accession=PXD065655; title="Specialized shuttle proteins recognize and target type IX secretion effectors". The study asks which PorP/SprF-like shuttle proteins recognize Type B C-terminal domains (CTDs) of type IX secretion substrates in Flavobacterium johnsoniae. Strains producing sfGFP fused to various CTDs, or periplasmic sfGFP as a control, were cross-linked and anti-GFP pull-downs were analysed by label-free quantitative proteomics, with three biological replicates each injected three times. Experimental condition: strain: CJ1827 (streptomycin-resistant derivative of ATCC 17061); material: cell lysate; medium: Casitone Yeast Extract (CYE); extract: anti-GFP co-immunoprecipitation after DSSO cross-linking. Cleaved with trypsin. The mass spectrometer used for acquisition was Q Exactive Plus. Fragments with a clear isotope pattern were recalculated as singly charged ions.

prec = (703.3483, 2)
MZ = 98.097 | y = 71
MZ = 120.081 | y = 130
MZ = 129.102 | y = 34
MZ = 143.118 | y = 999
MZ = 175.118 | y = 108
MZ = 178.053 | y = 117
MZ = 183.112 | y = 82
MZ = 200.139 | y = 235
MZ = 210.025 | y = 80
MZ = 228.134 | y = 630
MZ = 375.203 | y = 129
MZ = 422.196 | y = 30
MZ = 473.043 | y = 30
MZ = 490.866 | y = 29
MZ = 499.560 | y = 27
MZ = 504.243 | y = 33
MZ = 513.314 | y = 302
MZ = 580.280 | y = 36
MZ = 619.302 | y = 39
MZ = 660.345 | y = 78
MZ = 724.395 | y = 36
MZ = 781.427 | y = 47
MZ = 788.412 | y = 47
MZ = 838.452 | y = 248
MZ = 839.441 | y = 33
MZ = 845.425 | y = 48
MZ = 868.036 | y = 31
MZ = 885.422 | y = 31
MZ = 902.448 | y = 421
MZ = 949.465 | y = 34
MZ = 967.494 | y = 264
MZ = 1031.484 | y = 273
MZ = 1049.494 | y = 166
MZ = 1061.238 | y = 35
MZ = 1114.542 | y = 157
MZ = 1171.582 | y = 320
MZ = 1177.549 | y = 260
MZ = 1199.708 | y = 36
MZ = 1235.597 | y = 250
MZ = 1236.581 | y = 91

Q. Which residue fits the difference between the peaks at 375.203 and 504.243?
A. Difference 129.040, in line with glutamate (E) (residue mass 129.043).

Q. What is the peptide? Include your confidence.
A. {"[Carbamidomethyl]-IGFEGGQM[Oxidation]PLQR": "85%"}

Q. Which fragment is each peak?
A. 120.081 imm F | 143.118 a(1) | 175.118 y(1) | 200.139 a(2) | 228.134 b(2) | 375.203 b(3) | 504.243 b(4) | 513.314 y(4) | 660.345 y(5) | 781.427 y(7)-CH4SO | 788.412 y(6) | 838.452 y(8)-CH4SO | 845.425 y(7) | 885.422 y(8)-NH3 | 902.448 y(8) | 967.494 y(9)-CH4SO | 1031.484 y(9) | 1171.582 y(11)-CH4SO | 1235.597 y(11)